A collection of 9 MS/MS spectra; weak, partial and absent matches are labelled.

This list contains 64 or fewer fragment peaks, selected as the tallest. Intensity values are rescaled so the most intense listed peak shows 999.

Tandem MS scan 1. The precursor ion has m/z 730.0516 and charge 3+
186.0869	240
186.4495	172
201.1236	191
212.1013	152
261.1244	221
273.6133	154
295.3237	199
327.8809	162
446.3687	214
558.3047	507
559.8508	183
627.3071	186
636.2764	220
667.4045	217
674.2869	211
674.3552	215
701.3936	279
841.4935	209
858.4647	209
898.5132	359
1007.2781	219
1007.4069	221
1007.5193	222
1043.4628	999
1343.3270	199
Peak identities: 558.30 y4; 898.51 y8; 186.09 b2; 841.49 y7; 858.46 y15²⁺
Interpretation: ANLSSNVNFTEIGGLIPQWK
Probability correct: 90%
Precursor error: +0.3 ppm | Cleavages seen: 5 of 19 | Taxon: Saccharomyces cerevisiae | Precursor neutral mass: 2187.133 Da | Order taken from the database: A1-N2, L3-S5, N6-I12, G14-I16, P17-K20

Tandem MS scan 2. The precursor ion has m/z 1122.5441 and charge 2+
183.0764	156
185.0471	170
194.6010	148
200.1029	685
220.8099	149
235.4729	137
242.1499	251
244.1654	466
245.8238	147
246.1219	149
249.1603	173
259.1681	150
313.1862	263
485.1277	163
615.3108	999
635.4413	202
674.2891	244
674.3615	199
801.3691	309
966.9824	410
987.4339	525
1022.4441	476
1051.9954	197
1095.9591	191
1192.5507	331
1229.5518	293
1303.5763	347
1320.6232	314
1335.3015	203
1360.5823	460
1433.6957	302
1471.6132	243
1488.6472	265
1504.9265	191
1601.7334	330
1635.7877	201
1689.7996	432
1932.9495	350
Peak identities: 615.31 y6; 987.43 y10; 1360.58 y13; 1601.73 y15; 801.37 y8; 1229.55 y12; 1488.65 y14; 1471.61 y14-NH3
Interpretation: VTLESILQMNQGEGEPEAGNK
Probability correct: 90%
Precursor error: -0.1 ppm | Cleavages seen: 7 of 20 | Taxon: Saccharomyces cerevisiae | Precursor neutral mass: 2243.074 Da | Order taken from the database: V1-I6, N10-Q11, G12-E13, G14-E15, P16-K21

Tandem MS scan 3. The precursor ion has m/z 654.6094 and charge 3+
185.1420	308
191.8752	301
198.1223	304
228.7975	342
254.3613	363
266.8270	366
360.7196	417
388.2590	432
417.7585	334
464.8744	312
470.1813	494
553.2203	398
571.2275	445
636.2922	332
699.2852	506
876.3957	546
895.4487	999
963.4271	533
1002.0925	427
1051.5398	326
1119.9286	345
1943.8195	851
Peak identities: 876.40 y7; 963.43 y8; 699.29 b6; 470.18 b4; 571.23 b5; 388.26 y3; 553.22 b5-H2O
Interpretation: HNMSTQADNSDDEELQK
Probability correct: 90%
Precursor error: -0.3 ppm | Cleavages seen: 6 of 16 | Taxon: Saccharomyces cerevisiae | Precursor neutral mass: 1960.806 Da | Order taken from the database: H1-S4, A7-N9, D11-E14, L15-K17

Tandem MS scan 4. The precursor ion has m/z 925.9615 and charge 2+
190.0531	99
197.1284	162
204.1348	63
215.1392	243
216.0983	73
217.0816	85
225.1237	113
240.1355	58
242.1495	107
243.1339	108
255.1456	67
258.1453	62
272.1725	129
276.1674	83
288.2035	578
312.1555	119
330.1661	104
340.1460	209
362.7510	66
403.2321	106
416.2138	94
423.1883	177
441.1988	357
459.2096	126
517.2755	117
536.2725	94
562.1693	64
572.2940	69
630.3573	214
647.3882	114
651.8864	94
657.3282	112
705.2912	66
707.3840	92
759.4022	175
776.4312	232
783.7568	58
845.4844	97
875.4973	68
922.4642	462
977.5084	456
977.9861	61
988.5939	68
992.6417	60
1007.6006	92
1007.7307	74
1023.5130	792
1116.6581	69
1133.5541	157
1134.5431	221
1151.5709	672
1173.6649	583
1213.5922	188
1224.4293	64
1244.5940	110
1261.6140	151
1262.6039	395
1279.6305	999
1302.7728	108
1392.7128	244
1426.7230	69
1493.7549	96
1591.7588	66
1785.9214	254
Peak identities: 1279.63 y10; 1023.51 y8; 1151.57 y9; 288.20 y2; 922.46 y7; 1262.60 y10-NH3; 441.20 b4-H2O; 1392.71 y11; 215.14 a2; 1134.54 y9-NH3; 630.36 y5; 759.40 y6; 1133.55 y9-H2O; 1261.61 y10-H2O; 459.21 b4; 517.28 y4; 225.12 b2-H2O; 243.13 b2; 242.15 int. LQ; 403.23 y3; 330.17 a3; 1493.75 y12; 217.08 int. DT; 572.29 b5; 1591.76 y13-NH3
Interpretation: ELDTLQQTYELNDLR
Probability correct: 99%
Precursor error: +1.4 ppm | Cleavages seen: 12 of 14 | Taxon: Saccharomyces cerevisiae | Precursor neutral mass: 1849.908 Da | Order taken from the database: E1-L2, L14-R15

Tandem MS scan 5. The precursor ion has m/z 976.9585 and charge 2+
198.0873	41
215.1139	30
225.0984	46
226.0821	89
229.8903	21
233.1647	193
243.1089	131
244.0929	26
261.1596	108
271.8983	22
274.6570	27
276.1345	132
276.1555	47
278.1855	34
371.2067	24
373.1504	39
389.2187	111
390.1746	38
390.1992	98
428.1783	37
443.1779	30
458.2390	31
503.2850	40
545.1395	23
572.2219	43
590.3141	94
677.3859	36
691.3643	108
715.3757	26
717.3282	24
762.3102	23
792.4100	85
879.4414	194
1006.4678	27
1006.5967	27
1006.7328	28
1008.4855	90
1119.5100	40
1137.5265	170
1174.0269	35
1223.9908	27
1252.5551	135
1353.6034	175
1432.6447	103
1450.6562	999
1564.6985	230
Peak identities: 1564.70 y14; 879.44 y8; 233.16 a2; 1353.60 y12; 1137.53 y10; 1252.56 y11; 276.13 int. FQ; 243.11 int. QN; 389.22 b3; 261.16 b2; 691.36 y6; 390.20 y3; 590.31 y5; 1008.49 y9; 226.08 int. NE-H2O; 792.41 y7; 276.16 y2; 572.22 int. PTDEE; 1119.51 y10-H2O; 503.29 y4; 390.17 int. FQN; 428.18 int. NPTD; 215.11 int. QN-CO; 443.18 int. PTDE; 244.09 int. NE; 371.21 b3-H2O
Interpretation: IFQNPTDEESTTSLNEK
Probability correct: 99%
Precursor error: +0.7 ppm | Cleavages seen: 13 of 16 | Taxon: Saccharomyces cerevisiae | Precursor neutral mass: 1951.902 Da | Order taken from the database: I1-F2, N4-P5, E16-K17

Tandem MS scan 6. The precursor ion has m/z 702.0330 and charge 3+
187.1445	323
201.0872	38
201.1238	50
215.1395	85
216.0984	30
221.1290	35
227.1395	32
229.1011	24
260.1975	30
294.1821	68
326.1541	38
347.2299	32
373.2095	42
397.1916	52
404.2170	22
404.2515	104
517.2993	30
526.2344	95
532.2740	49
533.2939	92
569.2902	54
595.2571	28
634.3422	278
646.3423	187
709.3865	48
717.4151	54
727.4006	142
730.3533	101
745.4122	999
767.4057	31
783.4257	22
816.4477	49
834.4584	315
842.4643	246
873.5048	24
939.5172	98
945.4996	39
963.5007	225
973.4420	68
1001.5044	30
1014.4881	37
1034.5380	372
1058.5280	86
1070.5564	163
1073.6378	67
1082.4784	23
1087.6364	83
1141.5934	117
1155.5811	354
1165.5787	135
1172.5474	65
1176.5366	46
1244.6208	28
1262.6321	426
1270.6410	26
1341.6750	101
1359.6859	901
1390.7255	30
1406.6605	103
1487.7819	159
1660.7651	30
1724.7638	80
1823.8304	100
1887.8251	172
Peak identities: 745.41 y6; 1155.58 b10-H2O; 727.40 y6-H2O; 816.45 y7; 373.21 y6²⁺
Interpretation: VYIM[+15.9949]KHASINDAKQENVK
Probability correct: 60%
Precursor neutral mass: 2103.077 Da

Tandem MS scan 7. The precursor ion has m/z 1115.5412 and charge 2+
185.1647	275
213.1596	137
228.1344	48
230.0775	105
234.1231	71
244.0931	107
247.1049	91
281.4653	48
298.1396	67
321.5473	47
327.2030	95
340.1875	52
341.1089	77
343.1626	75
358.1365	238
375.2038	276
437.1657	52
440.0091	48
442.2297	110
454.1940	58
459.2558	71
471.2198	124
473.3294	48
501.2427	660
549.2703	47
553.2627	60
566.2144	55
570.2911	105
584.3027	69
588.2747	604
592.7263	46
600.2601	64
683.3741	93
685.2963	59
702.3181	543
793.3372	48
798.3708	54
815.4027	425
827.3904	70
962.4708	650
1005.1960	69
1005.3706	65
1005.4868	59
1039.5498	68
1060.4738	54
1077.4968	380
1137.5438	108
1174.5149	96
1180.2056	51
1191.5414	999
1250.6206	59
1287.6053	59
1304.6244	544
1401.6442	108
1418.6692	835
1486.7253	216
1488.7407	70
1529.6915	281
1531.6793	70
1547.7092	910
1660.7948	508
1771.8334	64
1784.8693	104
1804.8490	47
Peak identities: 1191.54 y10; 1547.71 y13; 1418.67 y12; 501.24 y4; 962.47 y8; 588.27 y5; 1304.62 y11; 702.32 y6; 1660.79 y14; 815.40 y7; 1077.50 y9; 1529.69 y13-H2O; 375.20 int. FLN; 185.16 a2; 358.14 int. NDQ; 213.16 b2; 471.22 int. LNDQ; 442.23 b4; 1401.64 y12-NH3; 244.09 int. DQ; 570.29 b5; 230.08 int. ND; 1174.51 y10-NH3; 327.20 b3; 683.37 b6; 343.16 int. LND; 1039.55 b9; 1771.83 y15-NH3; 553.26 b5-NH3; 685.30 y6-NH3; 1287.61 y11-NH3; 1060.47 y9-NH3; 798.37 y7-NH3; 228.13 int. LN
Interpretation: VLNDQLENLNDFLNSPNDR
Probability correct: 99%
Precursor error: +0.7 ppm | Cleavages seen: 14 of 18 | Taxon: Saccharomyces cerevisiae | Precursor neutral mass: 2229.068 Da | Order taken from the database: V1-L2, P16-R19

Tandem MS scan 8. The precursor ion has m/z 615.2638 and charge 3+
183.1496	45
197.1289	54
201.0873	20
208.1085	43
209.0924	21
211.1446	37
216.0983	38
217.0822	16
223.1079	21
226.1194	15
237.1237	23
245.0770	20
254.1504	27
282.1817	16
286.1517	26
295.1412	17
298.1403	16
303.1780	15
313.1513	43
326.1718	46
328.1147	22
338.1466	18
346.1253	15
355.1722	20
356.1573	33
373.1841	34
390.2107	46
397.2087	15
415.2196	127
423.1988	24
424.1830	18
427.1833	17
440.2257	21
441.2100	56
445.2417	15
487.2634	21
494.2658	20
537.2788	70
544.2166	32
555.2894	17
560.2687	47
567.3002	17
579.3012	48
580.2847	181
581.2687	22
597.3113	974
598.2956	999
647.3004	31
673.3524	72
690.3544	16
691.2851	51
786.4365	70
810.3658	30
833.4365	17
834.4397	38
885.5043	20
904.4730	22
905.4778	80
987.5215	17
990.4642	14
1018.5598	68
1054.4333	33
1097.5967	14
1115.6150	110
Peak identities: 691.29 b5; 1054.43 y8; 544.22 b4; 647.30 y5; 810.37 y6
Interpretation: HNYEFVDEYDQQEK
Probability correct: 90%
Precursor error: -0.1 ppm | Cleavages seen: 5 of 13 | Taxon: Saccharomyces cerevisiae | Precursor neutral mass: 1842.770 Da | Order taken from the database: H1-E4, D7-E8, D10-K14

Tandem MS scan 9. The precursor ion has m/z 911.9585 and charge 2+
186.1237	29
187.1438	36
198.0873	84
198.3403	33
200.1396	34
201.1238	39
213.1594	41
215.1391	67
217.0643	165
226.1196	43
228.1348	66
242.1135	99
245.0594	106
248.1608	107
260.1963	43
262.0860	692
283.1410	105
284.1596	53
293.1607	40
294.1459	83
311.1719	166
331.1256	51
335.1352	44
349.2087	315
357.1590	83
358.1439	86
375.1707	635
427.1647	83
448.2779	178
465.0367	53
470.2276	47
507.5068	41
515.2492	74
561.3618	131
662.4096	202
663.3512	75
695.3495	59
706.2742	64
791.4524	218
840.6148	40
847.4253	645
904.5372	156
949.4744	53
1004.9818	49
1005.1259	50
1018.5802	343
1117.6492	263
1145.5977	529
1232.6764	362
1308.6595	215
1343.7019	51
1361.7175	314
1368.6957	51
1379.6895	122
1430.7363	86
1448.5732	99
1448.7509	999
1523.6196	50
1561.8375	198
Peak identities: 1448.75 y13; 262.09 b2; 375.17 b3; 1232.68 y11; 1018.58 y9; 349.21 y3; 1361.72 y12; 1117.65 y10; 791.45 y7; 662.41 y6; 1561.84 y14; 448.28 y4; 311.17 b3-CH4SO; 904.54 y8; 561.36 y5; 248.16 y2; 245.06 b2-NH3; 358.14 b3-NH3; 1430.74 y13-H2O; 198.09 b2-CH4SO; 357.16 b3-H2O; 215.14 int. TL; 228.13 int. NL; 706.27 b6; 1343.70 y12-H2O; 213.16 int. LV; 201.12 int. LS; 187.14 int. TL-CO; 200.14 int. NL-CO
Interpretation: M[+15.9949]NLSEDVNLETLVTTK
Probability correct: 99%
Precursor error: -0.3 ppm | Cleavages seen: 13 of 15 | Taxon: Saccharomyces cerevisiae | Precursor neutral mass: 1821.902 Da | Order taken from the database: M1-N2, T15-K16

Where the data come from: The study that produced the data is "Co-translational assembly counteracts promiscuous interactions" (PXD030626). The sample comes from Saccharomyces cerevisiae. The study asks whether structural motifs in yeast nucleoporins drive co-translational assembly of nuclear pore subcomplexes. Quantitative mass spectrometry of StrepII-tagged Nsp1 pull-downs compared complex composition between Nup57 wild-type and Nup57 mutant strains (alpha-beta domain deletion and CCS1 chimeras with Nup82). The digest was prepared with trypsin. Instrument used: Orbitrap Fusion Lumos. Where isotope peaks gave a fragment's charge, it was converted to its singly charged m/z.